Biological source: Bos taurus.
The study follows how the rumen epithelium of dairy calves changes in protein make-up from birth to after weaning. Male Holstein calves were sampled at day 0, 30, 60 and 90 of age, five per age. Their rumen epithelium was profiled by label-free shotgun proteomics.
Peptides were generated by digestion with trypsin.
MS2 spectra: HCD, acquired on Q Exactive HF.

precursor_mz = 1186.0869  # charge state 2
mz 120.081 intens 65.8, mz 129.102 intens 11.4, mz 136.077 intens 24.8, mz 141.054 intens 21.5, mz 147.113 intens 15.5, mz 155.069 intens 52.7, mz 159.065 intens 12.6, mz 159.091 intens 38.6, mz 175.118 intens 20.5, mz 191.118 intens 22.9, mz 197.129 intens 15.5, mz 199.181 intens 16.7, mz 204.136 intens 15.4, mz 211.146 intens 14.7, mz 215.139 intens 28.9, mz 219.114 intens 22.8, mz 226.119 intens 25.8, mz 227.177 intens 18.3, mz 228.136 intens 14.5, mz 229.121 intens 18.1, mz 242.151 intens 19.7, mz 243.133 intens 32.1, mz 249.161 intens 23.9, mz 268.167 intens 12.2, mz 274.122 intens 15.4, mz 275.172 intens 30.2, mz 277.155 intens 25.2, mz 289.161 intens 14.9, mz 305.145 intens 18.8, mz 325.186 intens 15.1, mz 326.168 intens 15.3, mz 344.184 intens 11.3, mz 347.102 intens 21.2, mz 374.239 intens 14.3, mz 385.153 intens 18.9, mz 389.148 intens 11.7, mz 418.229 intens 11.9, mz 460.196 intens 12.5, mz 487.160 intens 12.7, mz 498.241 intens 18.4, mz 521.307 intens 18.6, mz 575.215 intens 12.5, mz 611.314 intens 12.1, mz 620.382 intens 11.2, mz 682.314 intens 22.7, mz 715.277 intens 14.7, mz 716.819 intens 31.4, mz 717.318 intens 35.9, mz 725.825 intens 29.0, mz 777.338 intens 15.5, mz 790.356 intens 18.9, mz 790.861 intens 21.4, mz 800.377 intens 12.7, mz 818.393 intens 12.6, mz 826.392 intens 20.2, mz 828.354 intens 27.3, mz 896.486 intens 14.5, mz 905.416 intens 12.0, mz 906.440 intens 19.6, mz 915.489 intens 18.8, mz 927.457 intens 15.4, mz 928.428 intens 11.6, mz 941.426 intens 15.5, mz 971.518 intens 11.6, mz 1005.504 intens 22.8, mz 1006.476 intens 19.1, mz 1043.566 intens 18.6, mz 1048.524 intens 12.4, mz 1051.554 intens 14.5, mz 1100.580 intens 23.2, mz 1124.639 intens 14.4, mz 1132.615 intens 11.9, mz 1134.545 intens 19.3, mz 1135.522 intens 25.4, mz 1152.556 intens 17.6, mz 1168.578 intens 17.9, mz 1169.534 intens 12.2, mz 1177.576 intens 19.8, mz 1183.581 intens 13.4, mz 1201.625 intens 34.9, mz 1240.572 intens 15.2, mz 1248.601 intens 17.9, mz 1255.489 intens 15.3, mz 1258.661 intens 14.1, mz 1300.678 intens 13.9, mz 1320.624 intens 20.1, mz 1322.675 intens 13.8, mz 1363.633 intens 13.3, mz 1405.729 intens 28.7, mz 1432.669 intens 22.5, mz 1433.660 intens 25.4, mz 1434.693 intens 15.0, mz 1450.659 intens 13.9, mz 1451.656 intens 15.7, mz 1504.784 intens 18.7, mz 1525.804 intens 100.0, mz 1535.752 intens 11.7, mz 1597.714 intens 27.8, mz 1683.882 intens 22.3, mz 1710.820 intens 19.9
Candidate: LDIC[+57.0215]GEGTPQVTGFFEVFVAGK
Match confidence: very strong
Other contenders: n/a
Formula: C108H163N25O33S
Error: +1.1 ppm
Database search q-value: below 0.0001
Organism: Bos taurus
Measured neutral mass: 2370.159 Da
Annotation: y1 (147.113) | y2 (204.136) | y3 (275.172) | y4 (374.239) | y5 (521.307) | y6 (620.382) | y8 (896.486) | y9 (1043.566) | y10 (1100.580) | y11 (1201.625) | y12 (1300.678) | y14 (1525.804) | y16 (1683.882) | b2 (229.121) | y1-H2O (129.102) | y19-H2O^2 (1006.476) | b8-H2O (828.354) | precursor-NH3^2 (1177.576) | int. VAG (228.136) | int. PQV (325.186) | int. C[+57.0215]GE (347.102) | int. DIC[+57.0215] (389.148) | imm. F (120.081)